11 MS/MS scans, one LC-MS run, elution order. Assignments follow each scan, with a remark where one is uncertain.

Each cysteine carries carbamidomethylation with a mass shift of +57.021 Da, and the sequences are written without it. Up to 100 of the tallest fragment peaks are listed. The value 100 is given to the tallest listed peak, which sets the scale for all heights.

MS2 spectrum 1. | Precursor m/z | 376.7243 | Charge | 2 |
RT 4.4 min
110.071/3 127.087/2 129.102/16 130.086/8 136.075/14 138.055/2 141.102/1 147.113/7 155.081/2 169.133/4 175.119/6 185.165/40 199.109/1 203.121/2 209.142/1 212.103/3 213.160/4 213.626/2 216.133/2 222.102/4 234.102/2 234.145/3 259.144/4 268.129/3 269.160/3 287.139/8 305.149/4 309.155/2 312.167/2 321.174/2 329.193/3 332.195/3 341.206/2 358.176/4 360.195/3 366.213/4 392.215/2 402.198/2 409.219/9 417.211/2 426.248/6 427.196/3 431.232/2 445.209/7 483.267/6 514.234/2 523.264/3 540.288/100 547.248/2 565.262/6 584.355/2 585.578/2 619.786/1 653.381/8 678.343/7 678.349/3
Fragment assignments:
ion	m/z
y1 +R	175.119
y3 +PG	329.193
y4 +P	426.248
y4++	213.626
y5 +G	483.267
y6 +G	540.288
b2 +VI	213.160
y3-NH3	312.167
y4-NH3	409.219
y6-NH3	523.264
a2	185.165
int. GP-CO	127.087
int. GP	155.081
int. GGP	212.103
int. GGPP	309.155
Sequence: VIGGPPGR
P(correct): 95%
Next best: n/a
Bonds covered: 5 of 7 | Order not shown by the fragments: V1-I2, P6-G7

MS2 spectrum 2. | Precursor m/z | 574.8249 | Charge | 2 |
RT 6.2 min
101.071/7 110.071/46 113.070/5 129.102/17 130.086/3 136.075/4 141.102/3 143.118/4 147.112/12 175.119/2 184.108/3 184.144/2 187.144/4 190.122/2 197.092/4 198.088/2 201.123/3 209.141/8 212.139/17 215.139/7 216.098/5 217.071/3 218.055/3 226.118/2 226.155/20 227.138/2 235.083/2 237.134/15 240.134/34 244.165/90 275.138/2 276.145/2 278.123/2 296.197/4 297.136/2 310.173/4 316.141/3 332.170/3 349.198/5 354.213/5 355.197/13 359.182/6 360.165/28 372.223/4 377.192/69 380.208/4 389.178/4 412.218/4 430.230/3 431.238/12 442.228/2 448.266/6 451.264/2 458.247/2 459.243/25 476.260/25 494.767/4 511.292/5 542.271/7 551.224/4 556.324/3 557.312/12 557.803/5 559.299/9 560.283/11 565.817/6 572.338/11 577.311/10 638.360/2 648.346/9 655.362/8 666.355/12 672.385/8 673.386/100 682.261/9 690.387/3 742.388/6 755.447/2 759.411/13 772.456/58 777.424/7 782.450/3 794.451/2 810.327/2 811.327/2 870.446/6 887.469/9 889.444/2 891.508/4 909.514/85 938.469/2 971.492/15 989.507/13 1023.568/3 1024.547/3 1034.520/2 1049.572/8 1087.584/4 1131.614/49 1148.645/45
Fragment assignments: no assignments
Sequence: no confident match

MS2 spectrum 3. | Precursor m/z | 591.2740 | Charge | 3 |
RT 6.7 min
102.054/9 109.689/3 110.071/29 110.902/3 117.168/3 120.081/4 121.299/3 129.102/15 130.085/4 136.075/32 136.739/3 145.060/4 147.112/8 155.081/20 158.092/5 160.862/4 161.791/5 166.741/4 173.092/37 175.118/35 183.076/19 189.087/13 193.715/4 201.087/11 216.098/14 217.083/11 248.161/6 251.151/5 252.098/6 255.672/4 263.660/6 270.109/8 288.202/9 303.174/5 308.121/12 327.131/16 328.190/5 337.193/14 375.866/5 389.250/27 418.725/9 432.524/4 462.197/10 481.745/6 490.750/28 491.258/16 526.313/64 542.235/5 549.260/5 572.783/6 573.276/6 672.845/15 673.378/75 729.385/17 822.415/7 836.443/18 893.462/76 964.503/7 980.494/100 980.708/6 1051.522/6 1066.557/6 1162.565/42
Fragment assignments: no assignments
Sequence: no confident match

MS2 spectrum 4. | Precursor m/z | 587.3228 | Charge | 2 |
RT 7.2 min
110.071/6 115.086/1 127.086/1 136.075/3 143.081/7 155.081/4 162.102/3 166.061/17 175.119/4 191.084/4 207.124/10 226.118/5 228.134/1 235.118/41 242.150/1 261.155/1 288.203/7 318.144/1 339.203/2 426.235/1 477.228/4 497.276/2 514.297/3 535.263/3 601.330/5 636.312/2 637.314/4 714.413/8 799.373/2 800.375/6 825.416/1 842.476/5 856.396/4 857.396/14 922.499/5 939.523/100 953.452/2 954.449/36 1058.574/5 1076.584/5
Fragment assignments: no assignments
Sequence: not identified

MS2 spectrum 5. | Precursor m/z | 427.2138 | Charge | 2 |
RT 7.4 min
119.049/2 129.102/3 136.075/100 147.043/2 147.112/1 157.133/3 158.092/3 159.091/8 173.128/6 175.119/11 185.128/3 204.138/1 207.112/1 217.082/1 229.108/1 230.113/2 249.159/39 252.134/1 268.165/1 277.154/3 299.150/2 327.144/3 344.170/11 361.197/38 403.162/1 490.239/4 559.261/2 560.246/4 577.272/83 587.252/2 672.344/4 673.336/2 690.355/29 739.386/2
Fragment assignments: no assignments
Sequence: no confident match

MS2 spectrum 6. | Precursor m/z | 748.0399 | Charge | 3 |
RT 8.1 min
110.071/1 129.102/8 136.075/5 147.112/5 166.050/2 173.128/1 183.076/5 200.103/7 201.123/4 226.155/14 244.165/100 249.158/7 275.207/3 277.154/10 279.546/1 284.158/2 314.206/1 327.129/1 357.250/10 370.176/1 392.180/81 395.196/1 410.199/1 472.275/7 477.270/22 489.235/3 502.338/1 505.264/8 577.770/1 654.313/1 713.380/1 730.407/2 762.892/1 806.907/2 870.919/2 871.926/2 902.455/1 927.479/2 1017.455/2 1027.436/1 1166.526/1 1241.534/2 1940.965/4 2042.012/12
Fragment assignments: no assignments
Sequence: no confident match

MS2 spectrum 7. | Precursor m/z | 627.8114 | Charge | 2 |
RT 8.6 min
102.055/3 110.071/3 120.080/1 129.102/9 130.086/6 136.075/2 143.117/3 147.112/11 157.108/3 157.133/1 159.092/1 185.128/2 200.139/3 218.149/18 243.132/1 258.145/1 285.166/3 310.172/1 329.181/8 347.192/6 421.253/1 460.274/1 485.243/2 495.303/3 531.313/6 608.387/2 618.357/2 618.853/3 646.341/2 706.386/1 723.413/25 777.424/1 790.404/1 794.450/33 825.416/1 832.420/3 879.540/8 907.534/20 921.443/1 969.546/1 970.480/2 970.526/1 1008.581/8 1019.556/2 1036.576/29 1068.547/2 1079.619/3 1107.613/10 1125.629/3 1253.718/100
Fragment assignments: no assignments
Sequence: unknown

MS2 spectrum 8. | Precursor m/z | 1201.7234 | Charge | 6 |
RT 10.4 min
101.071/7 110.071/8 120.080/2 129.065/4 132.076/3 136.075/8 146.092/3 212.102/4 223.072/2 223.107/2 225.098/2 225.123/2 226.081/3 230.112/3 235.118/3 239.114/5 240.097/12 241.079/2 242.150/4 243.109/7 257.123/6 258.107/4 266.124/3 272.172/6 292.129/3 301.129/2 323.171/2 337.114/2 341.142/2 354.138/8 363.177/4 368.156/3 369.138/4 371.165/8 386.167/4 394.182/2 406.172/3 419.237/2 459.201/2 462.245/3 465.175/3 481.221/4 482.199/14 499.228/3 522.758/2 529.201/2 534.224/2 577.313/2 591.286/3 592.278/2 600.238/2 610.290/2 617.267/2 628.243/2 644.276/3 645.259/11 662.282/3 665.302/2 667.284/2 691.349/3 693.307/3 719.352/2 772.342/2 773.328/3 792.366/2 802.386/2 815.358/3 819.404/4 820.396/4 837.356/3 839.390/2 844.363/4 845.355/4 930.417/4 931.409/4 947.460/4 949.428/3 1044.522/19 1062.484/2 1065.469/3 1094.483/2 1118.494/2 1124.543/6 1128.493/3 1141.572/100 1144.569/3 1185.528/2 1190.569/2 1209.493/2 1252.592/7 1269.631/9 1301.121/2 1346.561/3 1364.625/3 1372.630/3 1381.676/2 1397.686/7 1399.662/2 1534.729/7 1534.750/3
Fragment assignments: no assignments
Sequence: no reliable match

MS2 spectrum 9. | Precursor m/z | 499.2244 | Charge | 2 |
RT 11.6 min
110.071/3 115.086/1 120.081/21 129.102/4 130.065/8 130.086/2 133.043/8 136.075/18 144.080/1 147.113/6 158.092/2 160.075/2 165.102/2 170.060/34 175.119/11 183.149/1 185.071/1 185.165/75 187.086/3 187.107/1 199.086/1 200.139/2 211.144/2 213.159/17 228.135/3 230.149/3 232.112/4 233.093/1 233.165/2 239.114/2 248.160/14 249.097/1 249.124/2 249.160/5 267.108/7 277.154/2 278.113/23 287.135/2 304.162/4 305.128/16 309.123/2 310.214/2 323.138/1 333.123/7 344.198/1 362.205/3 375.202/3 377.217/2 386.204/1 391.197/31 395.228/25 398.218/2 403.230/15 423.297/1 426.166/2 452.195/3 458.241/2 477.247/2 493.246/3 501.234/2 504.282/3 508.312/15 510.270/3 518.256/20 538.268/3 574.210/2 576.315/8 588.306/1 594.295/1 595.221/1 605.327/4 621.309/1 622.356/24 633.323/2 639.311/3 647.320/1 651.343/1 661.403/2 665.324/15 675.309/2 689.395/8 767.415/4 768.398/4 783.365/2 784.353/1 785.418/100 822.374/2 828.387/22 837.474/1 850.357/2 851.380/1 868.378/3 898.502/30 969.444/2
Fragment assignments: no assignments
Sequence: none found

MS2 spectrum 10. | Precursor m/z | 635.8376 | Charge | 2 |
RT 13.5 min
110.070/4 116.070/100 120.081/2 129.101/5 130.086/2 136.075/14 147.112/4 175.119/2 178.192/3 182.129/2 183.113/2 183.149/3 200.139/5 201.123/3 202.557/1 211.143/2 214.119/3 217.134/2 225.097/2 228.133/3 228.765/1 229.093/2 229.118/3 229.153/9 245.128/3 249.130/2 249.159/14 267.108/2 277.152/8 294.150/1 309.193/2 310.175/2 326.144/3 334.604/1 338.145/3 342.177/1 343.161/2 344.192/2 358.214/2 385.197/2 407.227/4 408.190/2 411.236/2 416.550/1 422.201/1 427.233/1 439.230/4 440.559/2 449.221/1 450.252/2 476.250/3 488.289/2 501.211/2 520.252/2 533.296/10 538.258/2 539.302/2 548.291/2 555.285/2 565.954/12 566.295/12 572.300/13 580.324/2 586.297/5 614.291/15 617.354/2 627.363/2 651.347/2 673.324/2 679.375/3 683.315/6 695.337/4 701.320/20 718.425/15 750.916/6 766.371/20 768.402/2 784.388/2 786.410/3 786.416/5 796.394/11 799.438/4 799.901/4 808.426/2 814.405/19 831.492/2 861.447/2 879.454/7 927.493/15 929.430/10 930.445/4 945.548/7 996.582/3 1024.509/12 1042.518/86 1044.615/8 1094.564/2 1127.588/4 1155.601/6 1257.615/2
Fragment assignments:
ion	m/z
y1 +P	116.070
y2 +L	229.153
b2 +LY	277.152
b5 +AEH	614.291
b6 +S	701.320
b7 +L	814.405
b8 +L	927.493
b9 +D	1042.518
b10 +L	1155.601
y2-H2O	211.143
b6-H2O	683.315
b7-H2O	796.394
b9-H2O	1024.509
a2	249.159
a5	586.297
a6	673.324
a7	786.410
int. SL-H2O	183.113
int. SL	201.123
int. HS	225.097
int. LD	229.118
int. EH	267.108
int. AEH	338.145
int. YAEH	501.211
immonium H	110.070
immonium Y	136.075
Sequence: LYAEHSLLDLP
P(correct): 85%
Next best: something unlisted, 15%
Bonds covered: 7 of 10 | Order not shown by the fragments: L1-Y2, A3-H5

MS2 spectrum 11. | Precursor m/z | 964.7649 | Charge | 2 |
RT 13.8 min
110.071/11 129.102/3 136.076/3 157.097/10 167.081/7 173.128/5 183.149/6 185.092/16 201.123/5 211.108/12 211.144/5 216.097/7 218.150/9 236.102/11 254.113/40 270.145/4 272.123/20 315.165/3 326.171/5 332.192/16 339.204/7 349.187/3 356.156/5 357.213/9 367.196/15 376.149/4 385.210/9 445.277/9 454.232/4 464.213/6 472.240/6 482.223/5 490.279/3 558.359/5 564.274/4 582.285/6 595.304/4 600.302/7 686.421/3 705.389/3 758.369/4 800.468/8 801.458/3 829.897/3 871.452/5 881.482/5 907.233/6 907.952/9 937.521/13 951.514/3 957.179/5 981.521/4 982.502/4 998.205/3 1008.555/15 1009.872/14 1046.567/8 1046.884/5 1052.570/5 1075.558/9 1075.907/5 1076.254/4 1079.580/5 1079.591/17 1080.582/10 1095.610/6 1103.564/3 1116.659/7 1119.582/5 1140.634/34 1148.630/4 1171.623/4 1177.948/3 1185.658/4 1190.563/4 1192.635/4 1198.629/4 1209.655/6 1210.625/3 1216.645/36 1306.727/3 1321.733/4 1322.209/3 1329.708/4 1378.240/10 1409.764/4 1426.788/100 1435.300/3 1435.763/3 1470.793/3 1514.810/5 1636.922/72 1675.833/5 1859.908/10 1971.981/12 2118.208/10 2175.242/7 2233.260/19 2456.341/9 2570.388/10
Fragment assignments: no assignments
Sequence: no peptide assigned

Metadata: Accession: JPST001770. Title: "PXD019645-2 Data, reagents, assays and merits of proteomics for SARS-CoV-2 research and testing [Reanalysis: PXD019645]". Digestion of the proteins employed trypsin. Mass spectrometer used: Orbitrap Fusion Lumos.